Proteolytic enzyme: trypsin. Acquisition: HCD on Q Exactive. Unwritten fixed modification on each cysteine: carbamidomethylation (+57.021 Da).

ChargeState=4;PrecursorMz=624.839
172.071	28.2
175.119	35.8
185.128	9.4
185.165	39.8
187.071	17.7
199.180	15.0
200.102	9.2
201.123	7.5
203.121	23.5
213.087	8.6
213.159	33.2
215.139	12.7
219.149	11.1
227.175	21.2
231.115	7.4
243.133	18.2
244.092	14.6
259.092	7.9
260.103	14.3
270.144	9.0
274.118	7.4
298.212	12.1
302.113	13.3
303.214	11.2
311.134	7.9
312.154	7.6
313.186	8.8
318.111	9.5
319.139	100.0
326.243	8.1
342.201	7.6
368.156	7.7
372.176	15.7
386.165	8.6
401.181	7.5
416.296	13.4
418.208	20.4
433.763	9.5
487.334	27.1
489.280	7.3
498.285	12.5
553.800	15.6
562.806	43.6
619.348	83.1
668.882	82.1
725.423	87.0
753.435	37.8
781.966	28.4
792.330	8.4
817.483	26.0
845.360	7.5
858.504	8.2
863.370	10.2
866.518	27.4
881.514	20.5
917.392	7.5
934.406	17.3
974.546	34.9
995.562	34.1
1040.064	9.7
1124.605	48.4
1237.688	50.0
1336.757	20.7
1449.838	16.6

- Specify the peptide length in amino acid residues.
  Peptide length = 23 residues.

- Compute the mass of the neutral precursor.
  It comes to 2495.327 Da, via (m/z − 1.00728) × 4.

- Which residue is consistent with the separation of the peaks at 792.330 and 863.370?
  gap=71.040; residue=alanine (A); residue mass=71.037

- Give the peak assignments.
  319.139: b3, 725.423: y12^2, 619.348: y10^2, 668.882: y11^2, 1237.688: y10, 1124.605: y9, 562.806: y9^2, 185.165: int(LV-CO), 753.435: y6, 175.119: y1, 974.546: y18^2, 995.562: y8, 213.159: int(LV), 781.966: y13^2, 172.071: b2, 866.518: y7, 487.334: y4, 817.483: y14^2, 203.121: int(VM-CO), 227.175: int(IL), 1336.757: y11, 881.514: y16^2, 418.208: b4, 243.133: int(LE), 187.071: int(GE), 934.406: b10, 1449.838: y12, 372.176: int(LEE), 553.800: y9-H2O^2, 199.180: int(IL-CO), 244.092: int(GEG), 416.296: y3, 302.113: b3-NH3, 215.139: int(LE-CO), 498.285: y8^2, 298.212: int(AIL), 303.214: y2, 863.370: b9, 1040.064: y19^2, 318.111: int(MGE), 433.763: y7^2, 185.128: int(AI), 200.102: int(GAA), 313.186: int(GAAI), 792.330: b8, 326.243: int(ILV), 259.092: int(EE), 342.201: int(VLE), 845.360: b9-H2O, 401.181: b4-NH3, 231.115: int(VM), 489.280: y8-H2O^2

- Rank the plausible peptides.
  - NGFVMGEGAAILVLEELEHALKR [near certain, 99%]

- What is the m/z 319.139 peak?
  The ion b3 gives the peak at m/z 319.139; it corresponds to the first 3 residues (NGF), charge 1+.